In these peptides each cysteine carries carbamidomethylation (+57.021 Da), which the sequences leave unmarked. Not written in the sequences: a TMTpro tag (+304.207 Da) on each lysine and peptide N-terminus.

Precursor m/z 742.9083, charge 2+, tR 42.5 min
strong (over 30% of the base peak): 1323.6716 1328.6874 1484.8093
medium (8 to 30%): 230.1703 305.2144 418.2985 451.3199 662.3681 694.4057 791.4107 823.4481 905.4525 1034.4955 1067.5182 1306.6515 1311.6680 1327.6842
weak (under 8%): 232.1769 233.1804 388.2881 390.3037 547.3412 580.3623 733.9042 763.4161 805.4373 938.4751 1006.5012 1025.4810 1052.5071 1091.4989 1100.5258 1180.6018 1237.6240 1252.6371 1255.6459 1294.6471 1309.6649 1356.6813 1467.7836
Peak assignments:
1484.8093,precursor
662.3681,b3
1034.4955,b6
823.4481,y4
451.3199,y1
418.2985,b1
305.2144,tag ion
1067.5182,y6
791.4107,b4
694.4057,y3
905.4525,b5
938.4751,y5
547.3412,b2
580.3623,y2
390.3037,a1
1006.5012,a6
733.9042,precursor-H2O++
805.4373,y4-H2O
763.4161,a4
Top hit: LEDENEK 99%
Mods: only the fixed ones
Intensity explained: 49%
Bonds covered: 6 of 6
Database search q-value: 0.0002
Source protein: Adenylate cyclase type 1 (Adcy1, A0ABK0LB28)
Location: 255-261
Species: Rattus norvegicus
Measured neutral mass: 1483.802 Da

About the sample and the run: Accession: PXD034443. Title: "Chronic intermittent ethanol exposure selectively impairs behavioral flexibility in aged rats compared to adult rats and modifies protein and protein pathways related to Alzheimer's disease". Sample species: Rattus norvegicus. Sample conditions: material: hippocampus; time: young adult (8 weeks old at start); tmt mix: ethanol gavage and water gavage rats; fraction: 12. Peptides were produced with trypsin as the protease. MS used: Q Exactive HF.